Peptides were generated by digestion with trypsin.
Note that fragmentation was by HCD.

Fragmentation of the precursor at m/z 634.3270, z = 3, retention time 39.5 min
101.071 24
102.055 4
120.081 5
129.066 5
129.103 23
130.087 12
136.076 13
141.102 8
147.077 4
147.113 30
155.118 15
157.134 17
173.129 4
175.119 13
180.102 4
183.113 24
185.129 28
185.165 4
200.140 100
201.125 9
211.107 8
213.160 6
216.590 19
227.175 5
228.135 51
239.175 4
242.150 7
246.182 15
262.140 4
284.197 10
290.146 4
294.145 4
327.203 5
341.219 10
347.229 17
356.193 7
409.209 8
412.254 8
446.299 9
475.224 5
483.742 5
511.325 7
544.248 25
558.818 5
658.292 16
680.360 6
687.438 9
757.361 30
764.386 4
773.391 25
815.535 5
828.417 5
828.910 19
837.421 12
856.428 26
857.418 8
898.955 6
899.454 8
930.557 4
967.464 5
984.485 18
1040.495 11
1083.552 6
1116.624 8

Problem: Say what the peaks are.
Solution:
* 200.140 = a2
* 228.135 = b2
* 147.113 = y1
* 185.129 = internal AI
* 773.391 = y15^2
* 183.113 = internal VT-18
* 101.071 = Imm-Q
* 129.103 = y1-18
* 828.910 = y16-17^2
* 157.134 = internal AI-28
* 347.229 = y3
* 246.182 = y2
* 130.087 = y1-17
* 837.421 = y16^2
* 284.197 = internal AIV
* 341.219 = internal GAIV
* 687.438 = y7
* 446.299 = y4
* 201.125 = internal VT
* 1116.624 = y11
* 211.107 = b2-17
* 356.193 = b3
* 242.150 = internal LQ
* 213.160 = internal IV
* 680.360 = y13^2
* 828.417 = y16-18^2
* 129.066 = internal GA
* 558.818 = y11^2
* 815.535 = y8
* 102.055 = Imm-E
* 185.165 = internal IV-28
* 930.557 = y9
* 764.386 = y15-18^2
* 173.129 = internal VT-28

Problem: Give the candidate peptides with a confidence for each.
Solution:
  NLQGENEGEDKGAIVTVK: 99%

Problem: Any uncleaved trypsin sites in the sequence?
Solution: n = 1; after K11.

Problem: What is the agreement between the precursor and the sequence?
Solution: The calculated m/z is 634.3252, so the error is +2.8 ppm.

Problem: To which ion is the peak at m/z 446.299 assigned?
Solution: That peak, m/z 446.299, is y4: the last 4 residues (VTVK), charge 1+.

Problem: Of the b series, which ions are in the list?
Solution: b2 and b3.